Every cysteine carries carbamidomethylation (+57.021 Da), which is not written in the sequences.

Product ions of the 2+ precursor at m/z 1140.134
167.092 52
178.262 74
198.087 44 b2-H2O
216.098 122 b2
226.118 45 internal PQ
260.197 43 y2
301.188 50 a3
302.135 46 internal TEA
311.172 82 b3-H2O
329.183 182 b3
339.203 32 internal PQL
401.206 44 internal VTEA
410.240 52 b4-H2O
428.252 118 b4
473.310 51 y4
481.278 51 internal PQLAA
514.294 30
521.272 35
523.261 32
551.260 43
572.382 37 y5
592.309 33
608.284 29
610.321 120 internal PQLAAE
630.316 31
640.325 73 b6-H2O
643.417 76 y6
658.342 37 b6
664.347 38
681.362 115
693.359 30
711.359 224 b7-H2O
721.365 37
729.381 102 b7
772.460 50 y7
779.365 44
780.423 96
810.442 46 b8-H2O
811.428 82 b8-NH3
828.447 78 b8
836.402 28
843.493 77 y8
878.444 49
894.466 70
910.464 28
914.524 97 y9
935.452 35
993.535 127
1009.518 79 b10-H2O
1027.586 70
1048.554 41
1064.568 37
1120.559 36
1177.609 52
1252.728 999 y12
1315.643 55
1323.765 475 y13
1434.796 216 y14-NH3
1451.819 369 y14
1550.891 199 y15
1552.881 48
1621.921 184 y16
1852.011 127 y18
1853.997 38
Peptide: NTLVTEAVQAPQLAAEAVNVIK
Est. probability: 99%
Runners-up: none
Modified residues: none | Elemental formula: C100H171N27O33 | Theoretical neutral mass: 2278.2533 Da | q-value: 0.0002 | Source protein: H/ACA ribonucleoprotein complex subunit DKC1 (Dkc1, Q9ESX5) | Protein positions: 425-446 | Species: Mus musculus | Stretches of unproven order: N1-T2, T5-E6, P11-L13, N19-V20, I21-K22

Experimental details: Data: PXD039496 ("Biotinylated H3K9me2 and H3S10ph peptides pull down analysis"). The sample was taken from Mus musculus. Sample conditions: strain: EGFP-SSC cell line; material: spermatogonial stem cell lysate; time: 48 h differentiation co-culture; extract: biotin-streptavidin peptide pull-down, on-bead digest. Proteins were digested with trypsin. Note that the instrument was Orbitrap Fusion Lumos. Note that fragments of known charge are reported as if singly charged.